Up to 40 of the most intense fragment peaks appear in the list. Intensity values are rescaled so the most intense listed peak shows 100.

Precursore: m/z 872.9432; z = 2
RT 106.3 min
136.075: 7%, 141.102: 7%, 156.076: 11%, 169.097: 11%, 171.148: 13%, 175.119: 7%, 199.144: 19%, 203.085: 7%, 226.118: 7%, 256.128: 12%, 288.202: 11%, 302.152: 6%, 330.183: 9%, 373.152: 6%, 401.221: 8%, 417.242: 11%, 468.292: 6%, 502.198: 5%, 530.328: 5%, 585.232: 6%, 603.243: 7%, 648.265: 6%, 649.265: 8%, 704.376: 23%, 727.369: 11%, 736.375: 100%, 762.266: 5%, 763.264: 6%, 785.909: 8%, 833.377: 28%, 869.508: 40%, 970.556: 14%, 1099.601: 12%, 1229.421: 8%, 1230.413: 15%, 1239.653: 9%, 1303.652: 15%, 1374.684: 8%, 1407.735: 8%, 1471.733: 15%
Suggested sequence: SSVPAGM(+15.99)ETPELIELR (prob. 0.99)
Chemical formula: C74H125N19O27S; Calculated monoisotopic mass: 1743.8713 Da; Mass error: +0.3 ppm; Explained intensity: 68%; Cleavages seen: 11 of 15; Protein: Splicing factor 3B subunit 2 (SF3B2, Q13435); Protein's organism: Homo sapiens; Observed mass: 1743.872 Da
Identified fragments: 141.10 (int(PA-CO)), 169.10 (int(PA)), 175.12 (y1), 226.12 (int(PAG)), 256.13 (b3-H2O), 288.20 (y2), 373.15 (int(PAGM(+15.99))), 417.24 (y3), 502.20 (int(PAGM(+15.99)E)), 530.33 (y4), 603.24 (int(PAGM(+15.99)ET)), 704.38 (y13-CH4SO²⁺), 727.37 (y13-H2O²⁺), 736.38 (y13²⁺), 785.91 (y14²⁺), 869.51 (y7), 970.56 (y8), 1099.60 (y9), 1239.65 (y11-CH4SO), 1303.65 (y11), 1374.68 (y12), 1407.74 (y13-CH4SO), 1471.73 (y13)

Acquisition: Derived from Homo sapiens. The sample: material: cultured cells; medium: RPMI 1640 with 10% fetal calf serum. How were the ions fragmented? By HCD.